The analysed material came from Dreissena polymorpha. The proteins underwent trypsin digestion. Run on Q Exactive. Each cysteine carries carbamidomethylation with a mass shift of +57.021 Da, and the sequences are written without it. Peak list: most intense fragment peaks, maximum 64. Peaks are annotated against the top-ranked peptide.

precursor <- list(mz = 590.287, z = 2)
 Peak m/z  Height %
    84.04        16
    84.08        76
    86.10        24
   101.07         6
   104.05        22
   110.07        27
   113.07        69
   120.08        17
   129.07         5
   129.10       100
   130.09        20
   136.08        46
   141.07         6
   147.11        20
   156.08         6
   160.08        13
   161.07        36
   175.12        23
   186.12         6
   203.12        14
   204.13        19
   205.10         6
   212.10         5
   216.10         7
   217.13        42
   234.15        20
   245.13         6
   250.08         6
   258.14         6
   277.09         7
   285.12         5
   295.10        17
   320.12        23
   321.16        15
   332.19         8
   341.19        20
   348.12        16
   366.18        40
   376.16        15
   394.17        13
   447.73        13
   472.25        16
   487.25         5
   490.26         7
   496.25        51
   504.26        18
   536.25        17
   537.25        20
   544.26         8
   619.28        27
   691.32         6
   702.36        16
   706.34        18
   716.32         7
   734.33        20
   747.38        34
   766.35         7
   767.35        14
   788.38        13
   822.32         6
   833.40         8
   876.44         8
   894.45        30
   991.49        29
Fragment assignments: 147.11 y1, 204.13 y2, 341.19 y3, 504.26 y4, 619.28 y5, 747.38 y6, 894.45 y7, 447.73 y7^2+, 991.49 y8, 496.25 y8^2+, 129.10 y1-H2O, 130.09 y1-NH3, 186.12 y2-H2O, 876.44 y7-H2O, 487.25 y8-H2O^2+, 544.26 b5-NH3, 161.07 a2, 788.38 internal-PFKDYH, 84.08 imm. K-NH3, 104.05 imm. M, 110.07 imm. H, 120.08 imm. F, 136.08 imm. Y
Likeliest peptide: GMPFKDYHGK - 99%
Modified residues: none
Elemental formula: C54H78N14O14S
Explained intensity: 52%
Bond coverage: 8 of 9
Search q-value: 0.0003
From protein: Large ribosomal subunit protein eL21 (DPMN_107316, A0A9D4QJP1)
Position in protein: 51-60
Taxon: Dreissena polymorpha